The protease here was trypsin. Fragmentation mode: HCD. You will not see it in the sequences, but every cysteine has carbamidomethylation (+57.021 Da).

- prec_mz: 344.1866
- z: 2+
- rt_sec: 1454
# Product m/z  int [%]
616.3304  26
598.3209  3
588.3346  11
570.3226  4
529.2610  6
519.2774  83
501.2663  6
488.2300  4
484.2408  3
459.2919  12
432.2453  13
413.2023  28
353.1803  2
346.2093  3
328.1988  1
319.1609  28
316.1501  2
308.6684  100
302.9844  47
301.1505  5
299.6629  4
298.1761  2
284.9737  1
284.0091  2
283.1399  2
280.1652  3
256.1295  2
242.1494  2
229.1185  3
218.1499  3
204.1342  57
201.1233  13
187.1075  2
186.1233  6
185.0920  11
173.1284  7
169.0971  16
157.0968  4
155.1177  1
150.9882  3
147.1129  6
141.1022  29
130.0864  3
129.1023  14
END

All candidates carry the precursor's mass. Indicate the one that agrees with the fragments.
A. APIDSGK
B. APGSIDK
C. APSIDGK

Best fit: C
The number of matched b and y ions is 7 for A, 5 for B and 10 for C.

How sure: 0.99
Fragment annotation:
y1	147.1129
y2	204.1342
y3	319.1609
y4	432.2453
y5	519.2774
y6	616.3304
y6 2+	308.6684
b2	169.0971
b3	256.1295
b5	484.2408
y1-H2O	129.1023
y1-NH3	130.0864
y2-H2O	186.1233
y2-NH3	187.1075
y3-H2O	301.1505
y5-H2O	501.2663
y6-H2O	598.3209
y6-H2O 2+	299.6629
a2	141.1022
int PS-CO	157.0968
int SI-CO	173.1284
int PS	185.0920
int SI	201.1233
int ID	229.1185
int PSI-H2O	280.1652
int PSI	298.1761
int SID	316.1501
int PSID	413.2023